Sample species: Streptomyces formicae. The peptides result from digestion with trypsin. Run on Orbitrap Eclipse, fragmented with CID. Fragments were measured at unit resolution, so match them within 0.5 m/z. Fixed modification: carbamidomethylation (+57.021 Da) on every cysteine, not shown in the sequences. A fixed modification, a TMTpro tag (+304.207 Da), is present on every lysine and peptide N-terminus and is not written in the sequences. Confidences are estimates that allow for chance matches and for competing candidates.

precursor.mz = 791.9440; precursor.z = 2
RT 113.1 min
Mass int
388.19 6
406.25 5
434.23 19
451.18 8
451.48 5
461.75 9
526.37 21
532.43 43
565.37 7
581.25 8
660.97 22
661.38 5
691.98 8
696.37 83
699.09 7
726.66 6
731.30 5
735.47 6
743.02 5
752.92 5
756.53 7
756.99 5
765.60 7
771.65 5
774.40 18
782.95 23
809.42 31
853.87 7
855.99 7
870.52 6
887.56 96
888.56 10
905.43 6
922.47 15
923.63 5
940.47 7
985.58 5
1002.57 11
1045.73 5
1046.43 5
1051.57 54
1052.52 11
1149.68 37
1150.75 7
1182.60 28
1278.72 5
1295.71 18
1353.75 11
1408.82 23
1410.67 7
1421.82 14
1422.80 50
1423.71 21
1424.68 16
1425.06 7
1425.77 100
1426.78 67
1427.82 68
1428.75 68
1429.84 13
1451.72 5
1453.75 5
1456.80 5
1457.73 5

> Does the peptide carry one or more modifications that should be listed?
No modification to report.

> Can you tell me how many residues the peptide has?
It contains 10 residues.

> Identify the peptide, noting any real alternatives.
1. EFDLLEMLLR (99%)

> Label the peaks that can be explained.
{"406.25": "a1", "434.23": "b1", "532.43": "y4", "581.25": "b2", "661.38": "y5", "696.37": "b3", "756.53": "y6-18", "774.40": "y6", "782.95": "precursor-18(2+)", "809.42": "b4", "870.52": "y7-17", "887.56": "y7", "888.56": "y7 M+1", "922.47": "b5", "923.63": "b5 M+1", "985.58": "y8-17", "1002.57": "y8", "1051.57": "b6", "1052.52": "b6 M+1", "1149.68": "y9", "1150.75": "y9 M+1", "1182.60": "b7", "1295.71": "b8", "1408.82": "b9"}